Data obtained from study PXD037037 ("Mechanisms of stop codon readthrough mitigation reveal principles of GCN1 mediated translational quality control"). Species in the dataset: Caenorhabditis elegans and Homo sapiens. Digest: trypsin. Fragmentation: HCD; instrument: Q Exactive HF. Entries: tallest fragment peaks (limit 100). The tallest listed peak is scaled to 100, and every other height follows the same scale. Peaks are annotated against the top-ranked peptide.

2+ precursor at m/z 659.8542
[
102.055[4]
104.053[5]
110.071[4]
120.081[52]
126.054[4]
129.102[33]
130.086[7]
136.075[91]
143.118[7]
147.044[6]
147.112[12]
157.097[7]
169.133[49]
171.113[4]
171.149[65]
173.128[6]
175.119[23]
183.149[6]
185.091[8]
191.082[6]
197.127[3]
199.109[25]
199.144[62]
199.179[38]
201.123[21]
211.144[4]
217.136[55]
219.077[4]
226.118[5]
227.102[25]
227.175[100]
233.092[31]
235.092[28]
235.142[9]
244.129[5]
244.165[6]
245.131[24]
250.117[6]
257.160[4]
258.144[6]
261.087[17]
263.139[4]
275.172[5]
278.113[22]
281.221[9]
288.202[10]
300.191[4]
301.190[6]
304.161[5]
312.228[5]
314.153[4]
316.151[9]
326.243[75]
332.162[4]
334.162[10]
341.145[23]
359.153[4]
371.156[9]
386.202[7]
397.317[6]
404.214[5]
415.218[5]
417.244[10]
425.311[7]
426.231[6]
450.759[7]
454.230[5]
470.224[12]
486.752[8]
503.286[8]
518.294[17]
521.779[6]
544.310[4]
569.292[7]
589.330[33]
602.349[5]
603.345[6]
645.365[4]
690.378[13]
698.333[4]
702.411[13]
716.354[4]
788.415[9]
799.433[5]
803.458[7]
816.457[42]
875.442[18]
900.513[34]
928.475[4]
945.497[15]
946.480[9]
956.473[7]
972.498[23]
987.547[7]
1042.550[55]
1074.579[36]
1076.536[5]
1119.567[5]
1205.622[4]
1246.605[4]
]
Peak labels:
imm. E: 102.055
imm. M: 104.053
y1: 175.119
a2: 217.136
b2: 245.131
y2: 288.202
b3-H2O: 314.153
b3: 332.162
y3: 417.244
y7^2: 450.759
y4: 603.345
y5: 690.378
b7: 716.354
y6: 803.458
y7: 900.513
y8: 987.547
y9: 1074.579
y10: 1205.622
Top candidate: IMSSPLSK(cm)ELR [medium, 75%]